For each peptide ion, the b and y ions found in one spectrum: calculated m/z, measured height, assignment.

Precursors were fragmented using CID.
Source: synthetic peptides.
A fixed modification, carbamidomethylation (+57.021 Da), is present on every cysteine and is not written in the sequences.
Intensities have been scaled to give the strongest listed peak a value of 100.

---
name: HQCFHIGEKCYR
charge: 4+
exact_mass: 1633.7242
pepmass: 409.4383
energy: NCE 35
mz_array: [169.595, 175.119, 209.441, 213.581, 237.432, 249.610, 252.455, 266.125, 271.462, 275.127, 287.116, 309.157, 313.658, 338.182, 354.843, 355.645, 378.179, 379.847, 403.866, 412.187, 426.155, 433.190, 440.698, 457.210, 463.232, 498.213, 505.219, 531.761, 569.267, 573.224, 605.295, 626.308, 649.282, 685.311, 710.283, 730.814, 749.340, 755.350, 812.372, 823.367, 880.388, 925.456, 1009.431]
intensity_array: [1, 15, 1, 1, 1, 37, 1, 8, 1, 1, 1, 1, 27, 57, 14, 79, 3, 2, 32, 2, 9, 10, 21, 14, 100, 81, 52, 30, 31, 20, 9, 11, 1, 2, 14, 1, 1, 1, 7, 2, 1, 1, 1]
annotation: ["y2++", "y1", "y4+++", "b3++", "b5+++", "y3++", "y5+++", "b2", "y6+++", "b6+++", "b4++", "y7+++", "y4++", "y2", "y8+++", "b5++", "y5++", "b9+++", "y9+++", "b6++", "b3", "b10+++", "b7++", "y10+++", "y7++", "y3", "b8++", "y8++", "b9++", "b4", "y9++", "y4", "b10++", "y10++", "b5", "b11++", "y11++", "y5", "y6", "b6", "b7", "y7", "b8"]

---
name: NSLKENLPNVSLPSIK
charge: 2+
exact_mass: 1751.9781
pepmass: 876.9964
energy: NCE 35
mz_array: [260.197, 315.166, 347.229, 429.258, 443.261, 444.282, 505.767, 534.327, 555.301, 557.366, 572.304, 591.348, 598.817, 644.398, 655.359, 686.347, 719.917, 743.466, 747.402, 776.459, 799.431, 803.944, 819.975, 857.509, 896.484, 954.562, 1010.527, 1067.646, 1109.595, 1181.689, 1196.627, 1309.711, 1310.731, 1406.764, 1438.826, 1493.796, 1551.911, 1606.880]
intensity_array: [1, 4, 1, 1, 2, 36, 1, 1, 3, 7, 9, 1, 5, 18, 2, 7, 21, 7, 3, 11, 38, 5, 8, 6, 3, 100, 3, 14, 11, 26, 6, 36, 38, 1, 10, 1, 1, 4]
annotation: ["y2", "b3", "y3", "y8++", "b4", "y4", "b9++", "y10++", "b10++", "y5", "b5", "y11++", "b11++", "y6", "b12++", "b6", "y13++", "y7", "b14++", "y14++", "b7", "b15++", "y15++", "y8", "b8", "y9", "b9", "y10", "b10", "y11", "b11", "b12", "y12", "b13", "y13", "b14", "y14", "b15"]

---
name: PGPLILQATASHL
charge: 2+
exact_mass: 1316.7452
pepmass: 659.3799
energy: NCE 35
mz_array: [252.134, 269.161, 300.161, 356.193, 365.218, 427.230, 478.302, 528.278, 533.816, 582.343, 591.386, 593.833, 599.315, 610.854, 719.445, 727.373, 790.482, 840.457, 891.530, 953.541, 962.567, 1049.599, 1066.625, 1163.678, 1186.658, 1220.700]
intensity_array: [4, 10, 1, 11, 29, 14, 49, 29, 1, 59, 32, 39, 30, 7, 14, 31, 16, 100, 13, 35, 8, 14, 4, 8, 1, 4]
annotation: ["b3", "y2", "y6++", "y3", "b4", "y4", "b5", "y5", "y10++", "y11++", "b6", "b12++", "y6", "y12++", "b7", "y7", "b8", "y8", "b9", "y9", "b10", "b11", "y10", "y11", "b12", "y12"]

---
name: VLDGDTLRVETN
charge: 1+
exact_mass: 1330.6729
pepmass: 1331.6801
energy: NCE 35
mz_array: [462.219, 601.283, 714.367, 731.405, 832.452, 870.468, 947.479, 969.536, 1004.501, 1098.579, 1119.528, 1199.627, 1232.612]
intensity_array: [1, 2, 2, 2, 48, 6, 1, 6, 100, 23, 5, 11, 1]
annotation: ["y4", "b6", "b7", "y6", "y7", "b8", "y8", "b9", "y9", "b10", "y10", "b11", "y11"]

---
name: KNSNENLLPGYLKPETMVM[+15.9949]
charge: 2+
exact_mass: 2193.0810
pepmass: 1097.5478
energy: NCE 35
mz_array: [396.162, 444.220, 497.210, 534.278, 564.277, 573.263, 626.252, 641.315, 672.351, 687.306, 723.305, 736.399, 754.399, 800.390, 811.420, 849.446, 851.400, 899.970, 913.474, 964.484, 965.491, 976.479, 1010.527, 1015.025, 1033.500, 1067.548, 1127.547, 1184.569, 1230.611, 1281.622, 1343.695, 1394.706, 1471.790, 1507.790, 1568.843, 1621.833, 1697.886, 1750.875, 1798.933, 1864.918, 1929.974, 1951.950]
intensity_array: [1, 1, 2, 1, 1, 2, 1, 1, 3, 4, 22, 1, 1, 7, 1, 2, 14, 1, 75, 6, 6, 2, 3, 22, 6, 5, 2, 5, 9, 100, 14, 13, 27, 3, 1, 3, 3, 1, 1, 1, 1, 1]
annotation: ["y3", "b4", "y4", "b10++", "y9++", "b5", "y5", "y11++", "b12++", "b6", "y6", "b13++", "y13++", "b7", "y14++", "b15++", "y7", "b16++", "b8", "y8", "b17++", "y17++", "b9", "b18++", "y18++", "b10", "y9", "y10", "b11", "y11", "b12", "y12", "b13", "y13", "b14", "y14", "b15", "y15", "b16", "y16", "b17", "y17"]

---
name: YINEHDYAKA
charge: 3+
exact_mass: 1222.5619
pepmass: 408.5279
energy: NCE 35
mz_array: [218.150, 277.155, 284.142, 289.187, 329.153, 352.672, 386.667, 391.198, 417.193, 452.250, 468.198, 474.215, 503.717, 520.240, 530.757, 567.277, 704.336, 1006.427]
intensity_array: [3, 10, 1, 2, 16, 5, 16, 18, 1, 3, 1, 100, 1, 1, 18, 5, 3, 1]
annotation: ["y2", "b2", "y5++", "y3", "b5++", "y6++", "b6++", "b3", "y7++", "y4", "b7++", "y8++", "b8++", "b4", "y9++", "y5", "y6", "b8"]

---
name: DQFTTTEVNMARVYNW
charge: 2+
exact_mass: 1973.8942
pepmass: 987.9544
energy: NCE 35
mz_array: [319.140, 391.161, 482.203, 492.209, 527.250, 581.272, 593.257, 641.306, 694.304, 697.822, 737.373, 742.354, 747.356, 808.410, 823.347, 828.888, 866.412, 885.909, 922.415, 930.441, 939.451, 1036.458, 1053.493, 1152.562, 1167.499, 1238.536, 1281.604, 1382.652, 1394.637, 1483.700, 1493.705, 1584.748, 1656.769, 1731.816, 1770.812]
intensity_array: [19, 5, 16, 6, 1, 14, 3, 4, 5, 8, 45, 3, 13, 34, 13, 11, 13, 100, 44, 59, 23, 11, 33, 19, 9, 19, 11, 10, 25, 6, 32, 4, 37, 1, 1]
annotation: ["y2", "b3", "y3", "b4", "y8++", "y4", "b5", "y10++", "b6", "b12++", "y5", "y12++", "b13++", "y6", "b7", "b14++", "y14++", "b15++", "b8", "y15++", "y7", "b9", "y8", "y9", "b10", "b11", "y10", "y11", "b12", "y12", "b13", "y13", "b14", "y14", "b15"]

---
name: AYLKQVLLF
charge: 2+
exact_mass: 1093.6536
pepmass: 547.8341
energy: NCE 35
mz_array: [166.086, 235.108, 279.170, 348.192, 392.254, 408.753, 430.784, 465.295, 476.287, 491.323, 512.315, 604.345, 619.381, 703.414, 747.476, 816.498, 860.560, 929.582, 1023.624]
intensity_array: [15, 8, 31, 5, 9, 23, 2, 100, 2, 2, 1, 1, 2, 16, 9, 66, 16, 69, 1]
annotation: ["y1", "b2", "y2", "b3", "y3", "b7++", "y7++", "b8++", "b4", "y4", "y8++", "b5", "y5", "b6", "y6", "b7", "y7", "b8", "y8"]

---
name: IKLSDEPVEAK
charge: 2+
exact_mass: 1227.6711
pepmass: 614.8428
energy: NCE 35
mz_array: [218.150, 242.186, 347.193, 355.270, 442.302, 446.261, 494.253, 506.271, 543.314, 557.329, 558.301, 672.356, 686.372, 783.425, 787.383, 874.415, 882.493, 987.499, 1011.536, 1082.573, 1115.594]
intensity_array: [8, 15, 1, 11, 2, 1, 1, 1, 13, 26, 35, 28, 6, 1, 10, 43, 2, 100, 21, 4, 1]
annotation: ["y2", "b2", "y3", "b3", "b4", "y4", "y9++", "b9++", "y5", "b5", "y10++", "y6", "b6", "b7", "y7", "y8", "b8", "y9", "b9", "b10", "y10"]

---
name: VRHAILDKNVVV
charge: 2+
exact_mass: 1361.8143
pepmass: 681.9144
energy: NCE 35
mz_array: [217.155, 256.177, 316.223, 337.198, 345.724, 393.236, 403.238, 430.266, 450.282, 464.273, 467.285, 524.307, 554.330, 558.361, 573.841, 577.357, 623.375, 632.380, 673.388, 690.441, 786.472, 805.468, 899.556, 933.563, 970.593, 1047.606, 1107.652, 1146.674]
intensity_array: [1, 3, 1, 1, 1, 1, 1, 1, 1, 5, 3, 13, 1, 8, 43, 21, 100, 7, 5, 15, 2, 25, 1, 8, 1, 2, 3, 1]
annotation: ["y2", "b2", "y3", "y6++", "b6++", "b3", "b7++", "y4", "y8++", "b4", "b8++", "b9++", "y10++", "y5", "b10++", "b5", "b11++", "y11++", "y6", "b6", "y7", "b7", "y8", "b8", "y9", "b9", "y10", "b10"]

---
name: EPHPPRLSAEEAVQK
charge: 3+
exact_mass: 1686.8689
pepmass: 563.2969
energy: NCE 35
mz_array: [187.624, 223.142, 227.103, 231.111, 275.171, 357.688, 364.162, 374.240, 414.230, 431.219, 445.277, 493.264, 557.786, 565.812, 574.320, 614.338, 657.826, 662.865, 703.362, 707.360, 714.368, 731.394, 771.389, 774.399, 779.920, 827.452, 861.431, 914.484, 974.515, 985.521]
intensity_array: [1, 1, 1, 1, 1, 1, 1, 1, 1, 1, 1, 1, 100, 1, 1, 1, 1, 20, 1, 1, 1, 1, 1, 1, 1, 1, 1, 1, 1, 1]
annotation: ["y3++", "y4++", "b2", "b4++", "y2", "b6++", "b3", "y3", "b7++", "y8++", "y4", "b9++", "b10++", "y10++", "y5", "y11++", "b12++", "y12++", "y6", "b13++", "b6", "y13++", "b14++", "y7", "y14++", "b7", "y8", "b8", "y9", "b9"]

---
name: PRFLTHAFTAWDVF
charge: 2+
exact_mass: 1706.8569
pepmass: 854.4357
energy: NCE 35
mz_array: [254.161, 265.155, 380.182, 401.230, 412.232, 514.314, 536.290, 547.259, 566.261, 571.809, 597.783, 615.361, 637.298, 654.325, 664.849, 722.362, 727.859, 738.346, 752.420, 771.896, 805.909, 823.457, 885.414, 956.451, 970.526, 1071.573, 1093.510, 1142.611, 1194.558, 1328.690, 1443.717, 1454.710]
intensity_array: [1, 1, 1, 2, 1, 2, 2, 1, 1, 6, 1, 3, 1, 1, 8, 84, 1, 1, 7, 100, 2, 11, 1, 1, 9, 2, 4, 10, 1, 2, 1, 1]
annotation: ["b2", "y2", "y3", "b3", "b7++", "b4", "b9++", "y9++", "y4", "b10++", "y10++", "b5", "y5", "y11++", "b11++", "b12++", "y12++", "y6", "b6", "b13++", "y13++", "b7", "y7", "y8", "b8", "b9", "y9", "b10", "y10", "b11", "b12", "y12"]